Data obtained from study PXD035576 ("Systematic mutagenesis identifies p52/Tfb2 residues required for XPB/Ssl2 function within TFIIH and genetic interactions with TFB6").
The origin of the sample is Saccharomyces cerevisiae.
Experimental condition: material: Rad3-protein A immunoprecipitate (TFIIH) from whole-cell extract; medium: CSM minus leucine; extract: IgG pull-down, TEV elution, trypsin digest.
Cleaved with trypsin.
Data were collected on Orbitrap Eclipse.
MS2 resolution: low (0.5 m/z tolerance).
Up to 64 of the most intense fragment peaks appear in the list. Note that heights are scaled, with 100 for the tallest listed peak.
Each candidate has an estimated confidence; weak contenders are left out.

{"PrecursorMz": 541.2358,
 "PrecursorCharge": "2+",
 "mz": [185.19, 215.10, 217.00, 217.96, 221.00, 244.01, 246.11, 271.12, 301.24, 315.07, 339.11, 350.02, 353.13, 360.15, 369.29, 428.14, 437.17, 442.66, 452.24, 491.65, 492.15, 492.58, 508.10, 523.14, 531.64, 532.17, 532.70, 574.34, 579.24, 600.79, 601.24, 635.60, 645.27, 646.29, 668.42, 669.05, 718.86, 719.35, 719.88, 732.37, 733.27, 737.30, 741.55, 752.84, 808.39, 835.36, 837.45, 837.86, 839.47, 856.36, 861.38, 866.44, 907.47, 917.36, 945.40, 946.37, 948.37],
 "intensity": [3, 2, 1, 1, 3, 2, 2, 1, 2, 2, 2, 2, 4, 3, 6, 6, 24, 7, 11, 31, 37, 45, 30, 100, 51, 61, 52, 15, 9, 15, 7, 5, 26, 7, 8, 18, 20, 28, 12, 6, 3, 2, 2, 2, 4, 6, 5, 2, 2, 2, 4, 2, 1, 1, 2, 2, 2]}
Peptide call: VSSASAAASESD, probability 0.99
Modified residues: none
Molecular formula: C41H68N12O22
Monoisotopic mass: 1080.4571 Da
Share of listed intensity explained: 32%
Taxon: Saccharomyces cerevisiae
Neutral mass: 1080.457 Da
Specificity: one end was not made by the enzyme
Stretches of unproven order: V1-S3, S5-A6
Annotated peaks:
  221.00 y2
  350.02 y3
  437.17 y4
  508.10 y5
  579.24 y6
  737.30 y8
  808.39 y9
  574.34 b7
  645.27 b8
  732.37 b9
  861.38 b10
  948.37 b11
  719.35 y8-H2O
  246.11 a3
  532.17 precursor-H2O++
  646.29 b8 13C
  733.27 b9 13C